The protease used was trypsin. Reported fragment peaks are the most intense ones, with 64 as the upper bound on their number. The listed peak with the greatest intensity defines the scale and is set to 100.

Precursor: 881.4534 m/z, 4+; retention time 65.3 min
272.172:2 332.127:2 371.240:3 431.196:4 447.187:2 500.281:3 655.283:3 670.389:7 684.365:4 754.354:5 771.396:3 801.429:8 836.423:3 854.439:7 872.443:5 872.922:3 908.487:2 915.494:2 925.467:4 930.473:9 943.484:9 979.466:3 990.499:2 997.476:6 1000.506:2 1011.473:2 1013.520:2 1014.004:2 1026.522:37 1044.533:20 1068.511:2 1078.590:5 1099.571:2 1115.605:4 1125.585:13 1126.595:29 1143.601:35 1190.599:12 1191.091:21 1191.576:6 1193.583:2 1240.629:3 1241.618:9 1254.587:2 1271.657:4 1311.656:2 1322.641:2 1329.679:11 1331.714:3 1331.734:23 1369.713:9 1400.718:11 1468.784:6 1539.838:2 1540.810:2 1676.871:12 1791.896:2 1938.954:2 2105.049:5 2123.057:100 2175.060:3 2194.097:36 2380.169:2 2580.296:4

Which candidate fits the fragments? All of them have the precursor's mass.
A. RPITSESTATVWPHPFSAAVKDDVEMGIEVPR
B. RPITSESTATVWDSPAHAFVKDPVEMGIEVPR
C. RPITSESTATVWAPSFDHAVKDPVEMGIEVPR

Answer C: RPITSESTATVWAPSFDHAVKDPVEMGIEVPR. For the b and y ions, the match counts are 17 for A, 21 for B and 25 for C.

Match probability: 0.90
Peak annotations: 2123.057 is y19; 1026.522 is b10-H2O; 2194.097 is y20; 1143.601 is b11; 1126.595 is y10; 1191.091 is y21^2+ isotope; 1044.533 is b10; 1125.585 is b11-H2O; 1190.599 is y21^2+; 1676.871 is y15; 1400.718 is b13; 1329.679 is b12; 1241.618 is y11; 943.484 is b9; 930.473 is y8; 1369.713 is y12; 801.429 is y7; 670.389 is y6; 854.439 is b8-H2O; 1468.784 is y13; 2105.049 is y19-H2O; 872.443 is b8; 1115.605 is a11; 925.467 is b9-H2O; 2580.296 is y23; 684.365 is b6; 431.196 is int EMGI; 500.281 is y4; 655.283 is int PSFDHA; 771.396 is b7; 371.240 is y3; 2380.169 is y21; 272.172 is y2; 447.187 is int PSFD; 1791.896 is y16; 915.494 is a9